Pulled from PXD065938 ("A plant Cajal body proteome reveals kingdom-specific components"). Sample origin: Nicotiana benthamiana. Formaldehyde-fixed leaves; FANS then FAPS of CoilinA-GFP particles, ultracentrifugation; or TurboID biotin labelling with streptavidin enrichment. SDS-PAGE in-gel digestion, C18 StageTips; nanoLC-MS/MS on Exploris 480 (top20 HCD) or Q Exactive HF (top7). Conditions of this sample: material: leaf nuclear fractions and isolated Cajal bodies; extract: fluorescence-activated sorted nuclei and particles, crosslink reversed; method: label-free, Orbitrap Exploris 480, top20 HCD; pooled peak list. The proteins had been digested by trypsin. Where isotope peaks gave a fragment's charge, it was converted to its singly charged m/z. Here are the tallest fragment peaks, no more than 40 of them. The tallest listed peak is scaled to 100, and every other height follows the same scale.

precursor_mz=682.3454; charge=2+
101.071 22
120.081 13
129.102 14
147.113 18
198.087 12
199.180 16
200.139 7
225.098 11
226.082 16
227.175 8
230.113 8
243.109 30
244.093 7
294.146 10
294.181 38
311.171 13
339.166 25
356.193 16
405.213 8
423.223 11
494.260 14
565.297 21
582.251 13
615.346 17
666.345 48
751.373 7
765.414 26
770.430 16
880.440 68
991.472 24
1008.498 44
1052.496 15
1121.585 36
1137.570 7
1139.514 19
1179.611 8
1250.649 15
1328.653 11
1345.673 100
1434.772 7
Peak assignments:
mz,ion
101.071,a1
120.081,imm F
129.102,y1-H2O
147.113,y1
225.098,b2-H2O
226.082,b2-NH3
243.109,b2
244.093,int. QD
294.181,y2
339.166,b3-NH3
356.193,b3
405.213,y3-H2O
423.223,y3
494.260,y4
565.297,y5
582.251,b5-NH3
666.345,y6
765.414,y7
880.440,y8
991.472,y9-NH3
1008.498,y9
1052.496,b10-H2O
1121.585,y10
Rank 1: QNLQDVTAAEFK
Confidence: 99%
Modified residues: none
Precursor error: -1.2 ppm
Explained intensity: 66%
Bonds covered: 10 of 11
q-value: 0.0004
Precursor neutral mass: 1362.676 Da
Order not shown by the fragments: Q1-N2